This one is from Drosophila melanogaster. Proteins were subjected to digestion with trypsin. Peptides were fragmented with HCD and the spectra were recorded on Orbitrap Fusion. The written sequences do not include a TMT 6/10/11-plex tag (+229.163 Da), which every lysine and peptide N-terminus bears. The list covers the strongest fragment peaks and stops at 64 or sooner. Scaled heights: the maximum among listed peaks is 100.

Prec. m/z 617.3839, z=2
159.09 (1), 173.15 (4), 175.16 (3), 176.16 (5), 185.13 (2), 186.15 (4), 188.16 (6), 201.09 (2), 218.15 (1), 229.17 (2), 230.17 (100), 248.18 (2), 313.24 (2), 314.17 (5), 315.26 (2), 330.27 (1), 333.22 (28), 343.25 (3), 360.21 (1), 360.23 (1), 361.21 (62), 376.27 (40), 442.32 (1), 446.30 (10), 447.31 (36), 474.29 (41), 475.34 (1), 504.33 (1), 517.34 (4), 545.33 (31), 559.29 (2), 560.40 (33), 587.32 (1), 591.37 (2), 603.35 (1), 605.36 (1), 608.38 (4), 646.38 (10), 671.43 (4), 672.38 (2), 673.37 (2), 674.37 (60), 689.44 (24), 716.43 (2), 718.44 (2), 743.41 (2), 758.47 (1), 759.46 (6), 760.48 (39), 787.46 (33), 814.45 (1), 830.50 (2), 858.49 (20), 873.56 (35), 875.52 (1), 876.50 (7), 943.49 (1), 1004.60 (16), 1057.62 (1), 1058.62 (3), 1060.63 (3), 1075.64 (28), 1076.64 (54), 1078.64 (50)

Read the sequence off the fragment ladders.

The precursor sits at m/z 617.3839 with charge 2+, so the neutral mass is 1232.753 Da.

y ladder as read from the C-terminus, with water plus a proton (19.018) as the base:
y1 376.27: +357.25 = K(+229.16)
y2 447.31: +71.04 = A
y3 560.40: +113.09 = L/I
y4 689.44: +129.04 = E
y5 760.48: +71.04 = A
y6 873.56: +113.08 = L/I
Step from the final y ion to the whole peptide (MH+): 360.20 = M with the terminal +229.16

From the N-terminus, the b series, with one proton (1.007) as its origin:
b1 361.21: +360.20 = M with the terminal +229.16
b2 474.29: +113.08 = L/I
b3 545.33: +71.04 = A
b4 674.37: +129.04 = E
b5 787.46: +113.09 = L/I
b6 858.49: +71.03 = A
How far from the last b ion to MH+ minus water? 357.26 = K(+229.16)

The peptide in the match is MLAELAK, at 1232.757 Da by calculation. The masses do not tell L from I, so that choice is not read from the ladders.

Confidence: confident
Annotation:
y1 376.27
y2 447.31
y3 560.40
y4 689.44
y5 760.48
y6 873.56
b1 361.21
b2 474.29
b3 545.33
b4 674.37
b5 787.46
b6 858.49
y4-H2O 671.43
a1 333.22
a2 446.30
a3 517.34
a4 646.38
a5 759.46
a6 830.50
precursor-H2O(2+) 608.38
int. LA 185.13
int. AE 201.09
int. LAE 314.17
intact tag 230.17